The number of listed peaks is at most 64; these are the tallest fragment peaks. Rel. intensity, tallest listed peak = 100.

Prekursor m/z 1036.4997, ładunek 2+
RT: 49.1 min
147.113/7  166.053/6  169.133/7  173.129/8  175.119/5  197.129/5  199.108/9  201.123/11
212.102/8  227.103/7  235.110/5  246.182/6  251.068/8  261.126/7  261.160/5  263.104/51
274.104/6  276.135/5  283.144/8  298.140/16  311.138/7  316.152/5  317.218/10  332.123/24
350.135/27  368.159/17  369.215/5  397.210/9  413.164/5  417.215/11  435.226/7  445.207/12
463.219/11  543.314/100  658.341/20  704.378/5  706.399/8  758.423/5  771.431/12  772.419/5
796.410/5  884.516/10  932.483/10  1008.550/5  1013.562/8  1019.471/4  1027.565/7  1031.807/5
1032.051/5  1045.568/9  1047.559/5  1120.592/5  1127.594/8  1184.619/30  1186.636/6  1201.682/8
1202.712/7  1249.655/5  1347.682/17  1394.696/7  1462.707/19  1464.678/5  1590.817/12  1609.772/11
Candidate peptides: {"FDSLFDYGNELLDPEAVK": "near certain, 99%"}
Modifications: none
Chemical formula: C95H138N20O32
Intensity explained: 66%
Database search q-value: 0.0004
Identified fragments: 147.113 (y1), 173.129 (int SL-CO), 199.108 (int PE-CO), 201.123 (int SL), 227.103 (int PE), 235.110 (a2), 246.182 (y2), 261.160 (int LF), 263.104 (b2), 298.140 (int PEA), 316.152 (int DSL), 317.218 (y3), 332.123 (b3-H2O), 350.135 (b3), 397.210 (int PEAV), 435.226 (a4), 445.207 (b4-H2O), 463.219 (b4), 543.314 (y5), 658.341 (y6), 771.431 (y7), 884.516 (y8), 1013.562 (y9), 1127.594 (y10), 1184.619 (y11), 1347.682 (y12), 1462.707 (y13), 1609.772 (y14)

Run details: Source species: Pocillopora acuta. Experimental condition: material: whole larvae (pool of 10); time: planula larva. The protein sample was treated with trypsin for digestion. Recorded with HCD fragmentation (instrument: Q Exactive HF).